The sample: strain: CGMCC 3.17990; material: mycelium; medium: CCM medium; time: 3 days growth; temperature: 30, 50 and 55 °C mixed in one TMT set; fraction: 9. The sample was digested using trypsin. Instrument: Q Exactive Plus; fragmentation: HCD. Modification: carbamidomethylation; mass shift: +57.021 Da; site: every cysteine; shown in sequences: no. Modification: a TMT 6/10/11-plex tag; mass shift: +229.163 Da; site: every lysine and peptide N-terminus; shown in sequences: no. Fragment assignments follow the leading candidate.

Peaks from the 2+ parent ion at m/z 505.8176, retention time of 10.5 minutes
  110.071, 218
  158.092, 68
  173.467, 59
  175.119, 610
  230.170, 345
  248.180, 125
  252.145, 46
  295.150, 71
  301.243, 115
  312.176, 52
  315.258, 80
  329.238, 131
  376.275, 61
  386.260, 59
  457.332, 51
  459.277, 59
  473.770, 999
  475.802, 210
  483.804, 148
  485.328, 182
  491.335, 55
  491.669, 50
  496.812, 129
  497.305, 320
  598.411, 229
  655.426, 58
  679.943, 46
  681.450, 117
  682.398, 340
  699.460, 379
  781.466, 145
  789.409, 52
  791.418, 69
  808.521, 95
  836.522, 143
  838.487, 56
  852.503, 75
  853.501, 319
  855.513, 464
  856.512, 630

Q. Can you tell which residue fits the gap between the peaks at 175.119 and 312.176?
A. The spacing of 137.057 matches histidine (H), whose residue mass is 137.059.

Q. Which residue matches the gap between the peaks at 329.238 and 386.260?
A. A residue mass of 57.021, that of glycine (G), matches the observed gap of 57.022.

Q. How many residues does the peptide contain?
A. The peptide is 7 residues long.

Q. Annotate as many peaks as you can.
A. {"175.119": "y1", "312.176": "y2", "682.398": "y6", "329.238": "b1", "386.260": "b2", "485.328": "b3", "598.411": "b4", "699.460": "b5", "836.522": "b6", "158.092": "y1-NH3", "295.150": "y2-NH3", "681.450": "b5-H2O", "301.243": "a1", "457.332": "a3", "808.521": "a6", "496.812": "prec-H2O++", "497.305": "prec-NH3++", "110.071": "imm(H)", "230.170": "intact tag"}

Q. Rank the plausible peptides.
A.
1) VGVITHR [0.99]